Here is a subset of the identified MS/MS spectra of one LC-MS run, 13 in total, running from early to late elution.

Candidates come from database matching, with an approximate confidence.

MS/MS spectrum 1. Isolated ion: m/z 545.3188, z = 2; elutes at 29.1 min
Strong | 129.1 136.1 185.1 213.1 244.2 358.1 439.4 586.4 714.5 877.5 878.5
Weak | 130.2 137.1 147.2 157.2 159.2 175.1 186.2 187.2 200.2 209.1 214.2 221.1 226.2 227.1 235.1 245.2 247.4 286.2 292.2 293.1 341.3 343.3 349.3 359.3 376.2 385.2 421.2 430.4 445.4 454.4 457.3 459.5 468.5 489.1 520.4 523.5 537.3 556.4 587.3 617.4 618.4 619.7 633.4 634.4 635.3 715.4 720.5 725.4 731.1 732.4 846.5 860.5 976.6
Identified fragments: 129.1 [y1-H2O]; 136.1 [imm Y]; 147.2 [y1]; 185.1 [a2]; 213.1 [b2]; 226.2 [y2-H2O]; 244.2 [y2]; 341.3 [y3-NH3]; 358.1 [y3]; 376.2 [b3]; 439.4 [y7²⁺]; 457.3 [y4]; 489.1 [y8²⁺]; 586.4 [y5]; 587.3 [y5 iso1]; 633.4 [b5]; 714.5 [y6]; 732.4 [b6]; 846.5 [b7]; 860.5 [y7-NH3]; 877.5 [y7]; 878.5 [y7 iso1]; 976.6 [y8]
Candidate sequences:
  LVYKEVNPK, near certain, 99%
Cleavages seen: 8 of 8

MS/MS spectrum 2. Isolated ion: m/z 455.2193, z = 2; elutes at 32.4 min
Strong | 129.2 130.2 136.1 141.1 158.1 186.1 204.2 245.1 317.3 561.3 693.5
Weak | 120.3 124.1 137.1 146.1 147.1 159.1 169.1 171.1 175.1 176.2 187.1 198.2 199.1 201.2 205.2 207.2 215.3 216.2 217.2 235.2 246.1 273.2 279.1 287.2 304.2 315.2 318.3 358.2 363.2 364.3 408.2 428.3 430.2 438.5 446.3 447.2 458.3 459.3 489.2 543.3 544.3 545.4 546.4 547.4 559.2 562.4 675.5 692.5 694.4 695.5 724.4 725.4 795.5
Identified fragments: 129.2 [y1-H2O]; 136.1 [imm Y]; 147.1 [y1]; 158.1 [a2]; 169.1 [b2-NH3]; 186.1 [b2]; 204.2 [y2]; 317.3 [y3]; 428.3 [y4-H2O]; 543.3 [y5-H2O]; 561.3 [y5]; 562.4 [y5 iso1]; 724.4 [y6]; 725.4 [y6 iso1]; 795.5 [y7]
Candidate sequences:
  NAYDELGK, near certain, 99%
Cleavages seen: 6 of 7

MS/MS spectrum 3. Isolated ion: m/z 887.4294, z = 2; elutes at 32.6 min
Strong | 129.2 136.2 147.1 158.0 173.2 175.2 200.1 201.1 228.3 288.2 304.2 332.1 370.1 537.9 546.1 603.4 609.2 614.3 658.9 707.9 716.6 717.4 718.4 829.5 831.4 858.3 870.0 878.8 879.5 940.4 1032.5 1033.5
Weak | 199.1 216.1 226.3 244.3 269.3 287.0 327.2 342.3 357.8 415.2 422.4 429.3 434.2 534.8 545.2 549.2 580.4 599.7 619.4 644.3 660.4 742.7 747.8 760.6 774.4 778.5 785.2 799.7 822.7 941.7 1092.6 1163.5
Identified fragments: 175.2 [y1]; 200.1 [a2]; 228.3 [b2]; 304.2 [y2]; 603.4 [y5]; 614.3 [b5]; 658.9 [y10²⁺]; 716.6 [y11²⁺]; 717.4 [y6]; 718.4 [y6 iso1]; 878.8 [p-H2O²⁺]; 1032.5 [y8]; 1033.5 [y8 iso1]
Candidate sequences:
  LNDDRKWENAVEER, near certain, 99%
Cleavages seen: 9 of 13
Protein match: Phosphoribosylformylglycinamidine synthase (purL, A0AAC9D1L1)
Protein positions: 295-308

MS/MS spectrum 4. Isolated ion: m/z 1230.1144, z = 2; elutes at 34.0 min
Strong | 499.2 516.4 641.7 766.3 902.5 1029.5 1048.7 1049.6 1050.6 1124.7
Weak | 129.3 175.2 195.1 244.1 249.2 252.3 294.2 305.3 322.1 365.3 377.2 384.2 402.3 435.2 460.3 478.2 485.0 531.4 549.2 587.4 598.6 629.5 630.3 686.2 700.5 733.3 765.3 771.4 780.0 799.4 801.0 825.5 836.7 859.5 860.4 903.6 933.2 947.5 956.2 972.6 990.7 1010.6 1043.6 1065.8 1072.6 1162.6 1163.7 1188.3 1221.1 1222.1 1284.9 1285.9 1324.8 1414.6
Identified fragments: 195.1 [b2-NH3]; 305.3 [y3]; 384.2 [y4-H2O]; 402.3 [y4]; 460.3 [b4-H2O]; 478.2 [b4]; 499.2 [y5-NH3]; 516.4 [y5]; 531.4 [b5-H2O]; 549.2 [b5]; 629.5 [y6]; 686.2 [b6]; 700.5 [y12²⁺]; 766.3 [y7]; 771.4 [a7]; 799.4 [b7]; 956.2 [y16²⁺]; 1043.6 [y9]; 1124.7 [y19²⁺]; 1221.1 [p-H2O²⁺]; 1284.9 [y11]
Candidate sequences:
  NPEHAHLFNDKINYHINPTGK, near certain, 99%
Cleavages seen: 13 of 20
Protein match: S-adenosylmethionine synthase (metK, A0AAC9GIJ6)
Protein positions: 220-240

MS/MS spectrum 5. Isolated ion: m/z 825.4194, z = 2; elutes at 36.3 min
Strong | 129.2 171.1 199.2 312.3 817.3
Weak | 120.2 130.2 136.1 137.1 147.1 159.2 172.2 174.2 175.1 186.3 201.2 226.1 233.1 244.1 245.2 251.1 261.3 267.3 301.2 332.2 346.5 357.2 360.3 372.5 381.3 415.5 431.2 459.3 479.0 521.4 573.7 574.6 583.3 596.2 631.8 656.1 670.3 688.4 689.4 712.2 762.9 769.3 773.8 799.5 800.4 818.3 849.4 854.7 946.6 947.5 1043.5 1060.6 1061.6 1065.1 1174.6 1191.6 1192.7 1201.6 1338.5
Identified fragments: 120.2 [imm F]; 129.2 [y1-H2O]; 147.1 [y1]; 171.1 [a2]; 199.2 [b2]; 201.2 [y2-NH3]; 312.3 [b3]; 332.2 [y4]; 459.3 [b4]; 596.2 [y12²⁺]; 688.4 [y8]; 800.4 [y9-NH3]; 946.6 [y10]; 1043.5 [y11-NH3]; 1060.6 [y11]; 1061.6 [y11 iso1]; 1191.6 [y12]; 1338.5 [y13]
Candidate sequences:
  VVLFMNEENGGKGGAK, near certain, 99%
Cleavages seen: 8 of 15

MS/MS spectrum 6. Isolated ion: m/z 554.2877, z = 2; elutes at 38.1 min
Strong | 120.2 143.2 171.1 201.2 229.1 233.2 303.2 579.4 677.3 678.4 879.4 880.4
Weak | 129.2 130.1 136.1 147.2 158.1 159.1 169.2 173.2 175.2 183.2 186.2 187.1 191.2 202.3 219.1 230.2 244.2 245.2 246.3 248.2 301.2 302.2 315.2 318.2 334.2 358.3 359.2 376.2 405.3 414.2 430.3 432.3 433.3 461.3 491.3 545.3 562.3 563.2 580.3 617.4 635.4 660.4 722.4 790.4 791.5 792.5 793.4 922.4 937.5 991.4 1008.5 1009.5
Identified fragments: 120.2 [imm F]; 129.2 [y1-H2O]; 147.2 [y1]; 201.2 [a2]; 229.1 [b2]; 303.2 [y3]; 414.2 [y4-H2O]; 430.3 [b4]; 432.3 [y4]; 545.3 [p-H2O²⁺]; 562.3 [y5-NH3]; 563.2 [y5-NH3 iso1]; 579.4 [y5]; 580.3 [y5 iso1]; 660.4 [y6-H2O]; 678.4 [y6]; 792.5 [y7]; 879.4 [y8]; 1008.5 [y9]
Candidate sequences:
  VESNVFEGVK, near certain, 99%
Cleavages seen: 8 of 9

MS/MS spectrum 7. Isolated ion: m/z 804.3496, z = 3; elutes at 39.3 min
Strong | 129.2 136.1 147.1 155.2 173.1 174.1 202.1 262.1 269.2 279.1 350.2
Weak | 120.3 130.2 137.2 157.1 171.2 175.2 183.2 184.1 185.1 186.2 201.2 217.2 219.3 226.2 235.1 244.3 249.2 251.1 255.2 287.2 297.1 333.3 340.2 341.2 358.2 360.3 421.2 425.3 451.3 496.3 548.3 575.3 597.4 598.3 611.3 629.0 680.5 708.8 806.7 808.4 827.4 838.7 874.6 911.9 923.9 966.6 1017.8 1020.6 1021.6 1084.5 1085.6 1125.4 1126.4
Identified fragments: 120.3 [imm F]; 129.2 [y1-H2O]; 136.1 [imm Y]; 147.1 [y1]; 184.1 [b3-H2O]; 202.1 [b3]; 262.1 [y2]; 297.1 [b4-H2O]; 425.3 [y3]; 496.3 [y4]; 597.4 [y5]; 708.8 [y12²⁺]; 874.6 [y15²⁺]
Candidate sequences:
  GGSIADYAFNDSDPEKM[Oxidation]TAYDK, very likely, 90%
Cleavages seen: 8 of 21
Protein match: GldK (pkn1_2, A0A1G5KD68)
Protein positions: 122-143

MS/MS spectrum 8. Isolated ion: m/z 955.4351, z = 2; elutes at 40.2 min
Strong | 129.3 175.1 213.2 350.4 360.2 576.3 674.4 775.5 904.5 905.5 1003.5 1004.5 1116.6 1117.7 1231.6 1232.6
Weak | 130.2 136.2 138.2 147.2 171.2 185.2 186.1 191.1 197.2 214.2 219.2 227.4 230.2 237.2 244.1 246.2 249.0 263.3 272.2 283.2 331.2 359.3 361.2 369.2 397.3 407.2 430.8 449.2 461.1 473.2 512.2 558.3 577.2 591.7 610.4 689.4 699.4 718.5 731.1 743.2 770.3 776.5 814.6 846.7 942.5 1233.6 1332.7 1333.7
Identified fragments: 175.1 [y1]; 191.1 [a2]; 219.2 [b2]; 246.2 [y2]; 359.3 [y3]; 473.2 [y4]; 674.4 [y6]; 775.5 [y7]; 776.5 [y7 iso1]; 846.7 [y15²⁺]; 904.5 [y8]; 905.5 [y8 iso1]; 1003.5 [y9]; 1004.5 [y9 iso1]; 1116.6 [y10]; 1117.7 [y10 iso1]; 1231.6 [y11]; 1232.6 [y11 iso1]; 1332.7 [y12]; 1333.7 [y12 iso1]
Candidate sequences:
  MSPDM[Oxidation]TDLVETSNNIAR, near certain, 98%
Cleavages seen: 12 of 16
Protein match: Cytosol non-specific dipeptidase (BWK62_14465, A0A246G7D8)
Protein positions: 335-351

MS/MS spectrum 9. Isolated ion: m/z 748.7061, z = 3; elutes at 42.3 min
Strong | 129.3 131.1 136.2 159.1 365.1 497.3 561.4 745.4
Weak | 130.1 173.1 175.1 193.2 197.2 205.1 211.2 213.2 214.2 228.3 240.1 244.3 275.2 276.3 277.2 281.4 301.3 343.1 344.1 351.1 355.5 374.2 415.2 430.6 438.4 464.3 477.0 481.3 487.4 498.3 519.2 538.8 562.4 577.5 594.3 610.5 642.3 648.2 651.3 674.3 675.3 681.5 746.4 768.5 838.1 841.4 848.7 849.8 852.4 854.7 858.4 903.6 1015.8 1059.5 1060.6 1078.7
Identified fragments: 131.1 [a2]; 136.2 [imm Y]; 159.1 [b2]; 240.1 [b3-H2O]; 365.1 [y3]; 464.3 [y4]; 561.4 [y5]; 562.4 [y5 iso1]; 648.2 [b6]; 674.3 [y6]; 745.4 [y7]; 746.4 [y7 iso1]; 858.4 [y8]; 1078.7 [y10]
Candidate sequences:
  SAVQDFKNEM[Oxidation]GYIAIPVM[Oxidation]AK, very likely, 90%
Cleavages seen: 9 of 19
Protein match: Outer membrane protein beta-barrel domain-containing protein (BB050_02377, A0AAC9D0F6)
Protein positions: 86-105

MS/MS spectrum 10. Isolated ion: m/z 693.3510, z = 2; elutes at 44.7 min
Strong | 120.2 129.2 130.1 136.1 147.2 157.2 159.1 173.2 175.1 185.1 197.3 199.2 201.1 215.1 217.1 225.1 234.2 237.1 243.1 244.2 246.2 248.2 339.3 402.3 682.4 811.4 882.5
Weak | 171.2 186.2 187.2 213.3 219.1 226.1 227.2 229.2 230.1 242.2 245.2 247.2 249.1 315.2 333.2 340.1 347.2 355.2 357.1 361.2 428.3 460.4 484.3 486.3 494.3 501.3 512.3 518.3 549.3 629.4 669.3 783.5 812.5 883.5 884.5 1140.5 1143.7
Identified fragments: 120.2 [imm F]; 129.2 [y1-H2O]; 147.2 [y1]; 215.1 [a2]; 225.1 [b2-H2O]; 230.1 [y2-H2O]; 243.1 [b2]; 248.2 [y2]; 339.3 [b3-H2O]; 347.2 [y3]; 357.1 [b3]; 486.3 [b4-H2O]; 494.3 [y4]; 682.4 [y6]; 811.4 [y7]; 812.5 [y7 iso1]; 882.5 [y8]; 883.5 [y8 iso1]; 1143.7 [y10]
Candidate sequences:
  EINFAESTFVTK, near certain, 99%
Cleavages seen: 9 of 11

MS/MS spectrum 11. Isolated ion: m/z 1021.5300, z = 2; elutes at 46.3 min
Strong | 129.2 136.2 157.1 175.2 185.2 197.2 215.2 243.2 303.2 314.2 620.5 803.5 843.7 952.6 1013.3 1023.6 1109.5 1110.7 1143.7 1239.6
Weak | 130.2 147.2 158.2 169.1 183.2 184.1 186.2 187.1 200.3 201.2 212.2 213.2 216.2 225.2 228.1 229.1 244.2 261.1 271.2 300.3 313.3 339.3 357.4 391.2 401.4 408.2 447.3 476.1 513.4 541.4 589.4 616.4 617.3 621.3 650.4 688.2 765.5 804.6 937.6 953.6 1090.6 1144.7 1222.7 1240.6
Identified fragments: 136.2 [imm Y]; 157.1 [y1-H2O]; 175.2 [y1]; 200.3 [a2]; 228.1 [b2]; 303.2 [y2]; 339.3 [b3-H2O]; 357.4 [b3]; 513.4 [a5]; 541.4 [b5]; 620.5 [y9²⁺]; 803.5 [b7]; 804.6 [b7 iso1]; 843.7 [y13²⁺]; 952.6 [y7]; 953.6 [y7 iso1]; 1090.6 [b9]; 1222.7 [y9-NH3]; 1239.6 [y9]; 1240.6 [y9 iso1]
Candidate sequences:
  KVEAIFDMRPYFIEQR, near certain, 99%
Cleavages seen: 7 of 15
Protein match: S-adenosylmethionine synthase (metK, A0AAC9GIJ6)
Protein positions: 341-356

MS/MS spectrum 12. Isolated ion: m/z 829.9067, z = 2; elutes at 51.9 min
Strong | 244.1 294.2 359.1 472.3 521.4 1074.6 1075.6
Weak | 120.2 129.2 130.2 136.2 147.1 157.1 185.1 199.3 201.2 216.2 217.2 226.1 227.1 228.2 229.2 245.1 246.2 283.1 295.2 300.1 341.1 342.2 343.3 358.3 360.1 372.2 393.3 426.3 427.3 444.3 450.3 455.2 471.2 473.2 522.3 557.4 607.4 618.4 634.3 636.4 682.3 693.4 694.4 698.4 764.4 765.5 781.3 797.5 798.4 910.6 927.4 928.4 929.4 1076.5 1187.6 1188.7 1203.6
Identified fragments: 120.2 [imm F]; 129.2 [y1-H2O]; 136.2 [imm Y]; 147.1 [y1]; 216.2 [a2]; 226.1 [b2-H2O]; 227.1 [b2-NH3]; 244.1 [b2]; 294.2 [y2]; 341.1 [b3-H2O]; 342.2 [b3-NH3]; 359.1 [b3]; 360.1 [b3 iso1]; 393.3 [y3]; 444.3 [a4]; 450.3 [y4]; 455.2 [b4-NH3]; 472.3 [b4]; 473.2 [b4 iso1]; 521.4 [y5]; 522.3 [y5 iso1]; 557.4 [a5]; 618.4 [y6-H2O]; 636.4 [y6]; 693.4 [y7]; 694.4 [y7 iso1]; 764.4 [y8]; 910.6 [y9-NH3]; 927.4 [y9]; 928.4 [y9 iso1]; 1074.6 [y10]; 1075.6 [y10 iso1]; 1187.6 [y11]
Candidate sequences:
  NEDLIFYAGDAGVFK, near certain, 99%
Cleavages seen: 13 of 14

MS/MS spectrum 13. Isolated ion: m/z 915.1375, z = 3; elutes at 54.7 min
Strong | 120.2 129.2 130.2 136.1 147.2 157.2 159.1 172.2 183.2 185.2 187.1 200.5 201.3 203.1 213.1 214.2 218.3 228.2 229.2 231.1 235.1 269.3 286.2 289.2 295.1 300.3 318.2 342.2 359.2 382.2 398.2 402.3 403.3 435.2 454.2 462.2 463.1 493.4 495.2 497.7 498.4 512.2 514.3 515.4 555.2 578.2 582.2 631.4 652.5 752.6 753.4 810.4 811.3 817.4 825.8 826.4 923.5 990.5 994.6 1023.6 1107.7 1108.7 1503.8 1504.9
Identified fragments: 120.2 [imm F]; 129.2 [y1-H2O]; 147.2 [y1]; 218.3 [y2]; 235.1 [b4²⁺]; 289.2 [y3]; 295.1 [b2]; 382.2 [b3]; 402.3 [y4]; 515.4 [y5]; 582.2 [b5]; 652.5 [y6]; 752.6 [y15²⁺]; 810.4 [b7]; 811.3 [b7 iso1]; 817.4 [y24³⁺ or y16-NH3²⁺]; 825.8 [y16²⁺]; 923.5 [b8]; 994.6 [b9]; 1107.7 [y11]; 1503.8 [y15]; 1504.9 [y15 iso1]
Candidate sequences:
  M[Oxidation]M[Oxidation]SSLLDLAVFPGNQGGPLMHIIAAK, near certain, 99%
Cleavages seen: 16 of 25
Protein match: Serine hydroxymethyltransferase (glyA, A0A444W036)
Protein positions: 253-278

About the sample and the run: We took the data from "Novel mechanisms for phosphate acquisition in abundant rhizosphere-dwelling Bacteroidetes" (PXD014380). Species of origin: Flavobacterium sp. 316. Sample conditions: strain: DSM2064 (UW101); treatment: phosphate replete; dose: 1.4 mM KH2PO4; medium: Minimal A medium with glucose. The sample was digested using trypsin. MS/MS acquired on Orbitrap Fusion ETD. Fragment m/z values are accurate only to about 0.5.